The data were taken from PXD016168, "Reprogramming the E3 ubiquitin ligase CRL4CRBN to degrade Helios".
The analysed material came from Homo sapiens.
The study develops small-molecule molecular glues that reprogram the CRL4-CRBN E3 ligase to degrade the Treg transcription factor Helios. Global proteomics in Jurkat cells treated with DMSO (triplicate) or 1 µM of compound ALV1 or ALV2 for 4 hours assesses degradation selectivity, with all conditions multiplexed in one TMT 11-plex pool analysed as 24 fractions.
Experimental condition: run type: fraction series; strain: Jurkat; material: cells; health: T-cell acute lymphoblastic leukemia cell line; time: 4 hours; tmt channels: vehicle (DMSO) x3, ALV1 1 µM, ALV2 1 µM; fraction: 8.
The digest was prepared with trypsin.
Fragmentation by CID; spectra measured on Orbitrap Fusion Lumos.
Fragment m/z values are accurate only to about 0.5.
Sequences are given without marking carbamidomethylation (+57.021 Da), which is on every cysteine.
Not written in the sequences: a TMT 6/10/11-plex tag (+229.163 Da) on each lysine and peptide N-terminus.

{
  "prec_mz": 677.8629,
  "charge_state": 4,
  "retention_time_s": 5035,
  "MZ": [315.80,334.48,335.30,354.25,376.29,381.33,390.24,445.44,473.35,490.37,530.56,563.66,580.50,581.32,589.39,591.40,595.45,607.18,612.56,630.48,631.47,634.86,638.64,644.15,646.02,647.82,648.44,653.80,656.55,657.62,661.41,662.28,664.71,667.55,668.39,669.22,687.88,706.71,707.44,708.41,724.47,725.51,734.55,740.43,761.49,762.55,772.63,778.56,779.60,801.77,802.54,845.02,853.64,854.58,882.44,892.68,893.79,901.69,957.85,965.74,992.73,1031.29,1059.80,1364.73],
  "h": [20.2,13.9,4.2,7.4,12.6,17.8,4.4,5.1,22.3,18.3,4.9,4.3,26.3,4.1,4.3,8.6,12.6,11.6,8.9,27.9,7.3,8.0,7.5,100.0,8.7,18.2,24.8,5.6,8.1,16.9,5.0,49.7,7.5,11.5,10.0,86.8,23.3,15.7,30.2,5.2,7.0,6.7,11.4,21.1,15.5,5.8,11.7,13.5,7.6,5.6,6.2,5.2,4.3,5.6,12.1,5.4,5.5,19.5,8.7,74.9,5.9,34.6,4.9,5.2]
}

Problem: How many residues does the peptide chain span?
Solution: The peptide has 20 residues.

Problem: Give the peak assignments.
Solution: 376.29 y1, 490.37 y2, 591.40 y3, 648.44 y4, 390.24 y5++, 661.41 y10++, 707.44 b4, 354.25 b4++, 845.02 b13++, 965.74 b15++, 644.15 b15+++, 1031.29 b16++, 687.88 b16+++, 1059.80 b17++, 706.71 b17+++, 740.43 b18+++, 778.56 b19+++, 473.35 y2-NH3, 630.48 y4-H2O, 761.49 y5-H2O, 992.73 y16-H2O++, 892.68 b14-H2O++, 901.69 b14++ or b6, 708.41 b4 13C, 762.55 y5-H2O 13C

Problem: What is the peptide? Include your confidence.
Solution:
1) NHILPPM(+15.99)DHSTISLQMGTNK: 0.99